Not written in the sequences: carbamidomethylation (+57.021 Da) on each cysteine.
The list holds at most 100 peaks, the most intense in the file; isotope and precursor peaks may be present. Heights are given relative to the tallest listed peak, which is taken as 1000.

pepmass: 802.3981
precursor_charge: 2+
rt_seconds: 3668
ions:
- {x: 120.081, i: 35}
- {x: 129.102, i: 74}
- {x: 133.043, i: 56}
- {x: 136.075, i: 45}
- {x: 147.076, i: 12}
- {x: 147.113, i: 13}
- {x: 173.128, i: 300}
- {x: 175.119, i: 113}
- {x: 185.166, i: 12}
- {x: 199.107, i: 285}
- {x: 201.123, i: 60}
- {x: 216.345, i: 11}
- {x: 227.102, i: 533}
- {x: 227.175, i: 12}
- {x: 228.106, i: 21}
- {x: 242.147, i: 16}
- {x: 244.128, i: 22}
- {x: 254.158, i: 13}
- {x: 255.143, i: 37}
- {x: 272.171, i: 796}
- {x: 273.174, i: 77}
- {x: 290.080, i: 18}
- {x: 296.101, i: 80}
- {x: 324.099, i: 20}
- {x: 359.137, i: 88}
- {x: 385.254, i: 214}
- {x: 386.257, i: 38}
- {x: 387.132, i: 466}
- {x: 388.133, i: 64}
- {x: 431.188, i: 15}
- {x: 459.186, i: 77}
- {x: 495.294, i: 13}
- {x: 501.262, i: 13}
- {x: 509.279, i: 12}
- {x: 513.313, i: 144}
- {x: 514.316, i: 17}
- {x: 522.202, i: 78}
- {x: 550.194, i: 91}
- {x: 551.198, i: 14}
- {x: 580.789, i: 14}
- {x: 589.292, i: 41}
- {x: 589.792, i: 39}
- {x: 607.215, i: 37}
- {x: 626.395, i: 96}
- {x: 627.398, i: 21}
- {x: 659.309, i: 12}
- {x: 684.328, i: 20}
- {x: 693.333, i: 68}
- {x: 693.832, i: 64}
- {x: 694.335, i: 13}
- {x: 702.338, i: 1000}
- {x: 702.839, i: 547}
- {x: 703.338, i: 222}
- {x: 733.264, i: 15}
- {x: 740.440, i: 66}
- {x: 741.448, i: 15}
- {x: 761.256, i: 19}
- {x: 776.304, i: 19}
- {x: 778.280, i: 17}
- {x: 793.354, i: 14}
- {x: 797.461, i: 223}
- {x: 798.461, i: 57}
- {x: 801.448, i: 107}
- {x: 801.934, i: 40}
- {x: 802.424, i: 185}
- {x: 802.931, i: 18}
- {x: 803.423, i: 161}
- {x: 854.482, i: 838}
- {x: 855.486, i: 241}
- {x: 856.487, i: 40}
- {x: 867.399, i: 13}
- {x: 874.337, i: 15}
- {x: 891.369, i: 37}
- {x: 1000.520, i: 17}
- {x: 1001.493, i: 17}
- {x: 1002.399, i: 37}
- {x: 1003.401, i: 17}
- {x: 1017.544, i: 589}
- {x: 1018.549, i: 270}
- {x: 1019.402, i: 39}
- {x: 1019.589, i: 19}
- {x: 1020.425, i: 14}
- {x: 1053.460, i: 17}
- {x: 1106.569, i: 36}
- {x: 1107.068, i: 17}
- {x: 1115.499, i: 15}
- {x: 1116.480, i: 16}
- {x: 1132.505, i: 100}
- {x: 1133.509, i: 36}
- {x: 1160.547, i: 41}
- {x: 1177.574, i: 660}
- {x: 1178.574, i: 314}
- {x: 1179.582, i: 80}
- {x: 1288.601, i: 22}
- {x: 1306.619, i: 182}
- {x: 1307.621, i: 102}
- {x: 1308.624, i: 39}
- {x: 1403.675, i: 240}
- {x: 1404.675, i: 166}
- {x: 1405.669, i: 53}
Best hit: SLPECYGGNLQIPR [99%]
Formula: C69H110N20O22S; Precursor mass error: -0.5 ppm; Share of listed intensity explained: 86%; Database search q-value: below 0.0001; Neutral mass: 1602.782 Da; Order taken from the database: S1-L2
Identified fragments:
y12++	702.338
y8	854.482
y2	272.171
y10	1177.574
y9	1017.544
y12++ isotope	702.839
PE internal	227.102
PEC internal	387.132
y10 isotope	1178.574
a2	173.128
PE-CO internal	199.107
y9 isotope	1018.549
y8 isotope	855.486
y12	1403.675
y7	797.461
y12++ 2nd isotope	703.338
y3	385.254
y11	1306.619
y12 isotope	1404.675
y4	513.313
y1	175.119
y11 isotope	1307.621
y5	626.395
PECY internal	550.194
y10 2nd isotope	1179.582
y2 isotope	273.174
y12-H2O++	693.333
y6	740.440
PEC internal isotope	388.133
y12-H2O++ isotope	693.832
b2	201.123
y7 isotope	798.461
C(cam) immonium	133.043
y12 2nd isotope	1405.669
Y immonium	136.075
y10++	589.292
y10-NH3	1160.547
y8 2nd isotope	856.487
y11 2nd isotope	1308.624
y10++ isotope	589.792
y3 isotope	386.257
PECYG internal	607.215
y2-NH3	255.143
y11-H2O	1288.601
y5 isotope	627.398
PE internal isotope	228.106
CY internal	324.099
EC internal	290.080
y4 isotope	514.316
y9-NH3	1000.520
LQ internal	242.147
y6 isotope	741.448
PECY internal isotope	551.198
y12-H2O++ 2nd isotope	694.335
y9++	509.279

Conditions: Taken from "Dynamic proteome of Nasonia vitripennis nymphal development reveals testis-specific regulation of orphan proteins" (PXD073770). Sampled organism(s): Nasonia vitripennis. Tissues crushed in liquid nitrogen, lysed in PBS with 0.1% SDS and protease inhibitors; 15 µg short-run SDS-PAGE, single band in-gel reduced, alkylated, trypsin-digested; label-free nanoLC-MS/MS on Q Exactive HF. Digestion protease: trypsin. The spectra were recorded on Q Exactive HF.